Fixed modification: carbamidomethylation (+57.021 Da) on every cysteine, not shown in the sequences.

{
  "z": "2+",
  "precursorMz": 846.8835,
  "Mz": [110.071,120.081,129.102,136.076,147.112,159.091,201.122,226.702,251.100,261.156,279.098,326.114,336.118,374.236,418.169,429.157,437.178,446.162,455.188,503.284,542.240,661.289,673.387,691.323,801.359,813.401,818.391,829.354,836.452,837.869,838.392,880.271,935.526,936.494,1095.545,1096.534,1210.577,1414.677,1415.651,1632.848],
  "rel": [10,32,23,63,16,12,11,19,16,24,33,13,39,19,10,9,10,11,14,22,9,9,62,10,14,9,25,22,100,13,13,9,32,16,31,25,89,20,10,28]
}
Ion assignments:
836.452 y7
1210.577 y10
136.076 immonium Y
673.387 y6
336.118 b3
279.098 b2
935.526 y8
120.081 immonium F
1095.545 y9
261.156 y2
129.102 y1-18
503.284 y4
1414.677 y12
374.236 y3
251.100 a2
147.112 y1
837.869 prec-18(2+)
Proposed peptide: YDGFDCVYGLELNK - 99%
Mods: only the fixed ones | Molecular formula: C76H109N17O25S | Monoisotopic mass: 1691.7501 Da | Precursor mass error: +1.4 ppm | Intensity explained: 67% | Source protein: Spindlin-1 (SPIN1, Q9Y657) | Location: 91-104 | Organism: Homo sapiens | Neutral mass: 1691.752 Da

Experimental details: Material from Homo sapiens was analysed. The sample: material: cell lysate immunoprecipitate; genotype: USP20-Flag overexpression; treatment: control IgG pull-down. The peptides result from digestion with trypsin. Data were collected on Orbitrap Exploris 480. Where isotope peaks gave a fragment's charge, it was converted to its singly charged m/z.